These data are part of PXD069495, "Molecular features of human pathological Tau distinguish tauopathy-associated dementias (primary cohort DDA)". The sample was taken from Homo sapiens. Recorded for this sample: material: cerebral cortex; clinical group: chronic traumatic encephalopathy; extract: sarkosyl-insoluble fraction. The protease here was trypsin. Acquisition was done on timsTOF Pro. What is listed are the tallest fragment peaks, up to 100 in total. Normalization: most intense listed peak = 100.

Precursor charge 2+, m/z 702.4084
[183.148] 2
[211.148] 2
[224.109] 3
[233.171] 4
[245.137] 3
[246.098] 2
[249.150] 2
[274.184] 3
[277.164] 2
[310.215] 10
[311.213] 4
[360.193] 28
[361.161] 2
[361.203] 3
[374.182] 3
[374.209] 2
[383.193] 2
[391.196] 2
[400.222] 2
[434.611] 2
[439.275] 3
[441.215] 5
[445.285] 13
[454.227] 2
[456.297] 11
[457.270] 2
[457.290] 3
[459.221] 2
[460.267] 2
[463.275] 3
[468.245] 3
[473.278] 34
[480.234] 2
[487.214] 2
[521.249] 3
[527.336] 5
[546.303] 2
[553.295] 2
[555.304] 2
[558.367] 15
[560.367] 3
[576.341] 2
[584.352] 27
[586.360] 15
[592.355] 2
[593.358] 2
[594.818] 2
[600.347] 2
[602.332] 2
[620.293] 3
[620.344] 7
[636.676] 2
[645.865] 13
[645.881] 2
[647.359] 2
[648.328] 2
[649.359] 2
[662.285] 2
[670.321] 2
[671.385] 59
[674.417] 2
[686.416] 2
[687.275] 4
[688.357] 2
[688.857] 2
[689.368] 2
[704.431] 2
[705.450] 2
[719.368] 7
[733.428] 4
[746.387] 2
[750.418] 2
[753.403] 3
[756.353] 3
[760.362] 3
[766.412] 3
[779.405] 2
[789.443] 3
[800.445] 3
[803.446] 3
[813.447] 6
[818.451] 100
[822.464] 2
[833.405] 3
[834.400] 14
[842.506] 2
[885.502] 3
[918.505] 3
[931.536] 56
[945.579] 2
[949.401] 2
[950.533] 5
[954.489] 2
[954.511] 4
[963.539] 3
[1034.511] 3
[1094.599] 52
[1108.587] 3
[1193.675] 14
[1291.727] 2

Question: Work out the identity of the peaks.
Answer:
ion	m/z
y(4)	456.297
y(5) +A	527.336
y(6) +G	584.352
y(7) +S	671.385
y(8) +F	818.451
y(9) +I	931.536
y(10) +Y	1094.599
y(11) +V	1193.675
y(12)^2+ +P	645.865
b(3) +LPV	310.215
b(4) +Y	473.278
b(5) +I	586.360
b(6) +F	733.428
y(8)-18	800.445
y(9)-18^2+	457.270
a(2)	183.148
a(5)	558.367
PVY internal	360.193
PVYIF internal	620.344

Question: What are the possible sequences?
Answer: LPVYIFSGAPLAR
Estimated confidence: very high